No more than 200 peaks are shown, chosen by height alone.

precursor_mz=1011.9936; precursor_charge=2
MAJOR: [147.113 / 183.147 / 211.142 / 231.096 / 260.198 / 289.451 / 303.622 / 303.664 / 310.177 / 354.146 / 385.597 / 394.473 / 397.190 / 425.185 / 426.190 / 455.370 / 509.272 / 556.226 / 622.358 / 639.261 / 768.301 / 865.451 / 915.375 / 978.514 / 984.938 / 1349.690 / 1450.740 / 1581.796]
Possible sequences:
* C[+57.0215]PLAMTEELLQDLAQYK - very strong
Precursor mass error: -3.7 ppm
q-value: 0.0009
Protein's organism: Homo sapiens
Precursor neutral mass: 2021.973 Da
Order not fixed by the main ion series: C1-A4, E7-L9, Q11-D12, A14-Q15
Peak assignments: y2 310.177, y4 509.272, y12 1450.740, y7 865.451, y1 147.113, y13 1581.796, y8 978.514, y11 1349.690, y5 622.358

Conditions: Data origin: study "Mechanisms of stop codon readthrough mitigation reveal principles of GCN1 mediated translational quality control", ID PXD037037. The study's record names Caenorhabditis elegans and Homo sapiens. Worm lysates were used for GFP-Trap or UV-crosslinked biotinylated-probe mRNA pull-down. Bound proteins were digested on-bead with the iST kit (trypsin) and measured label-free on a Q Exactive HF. Proteins were cut into peptides with trypsin. How were the spectra acquired? On Q Exactive HF, using HCD.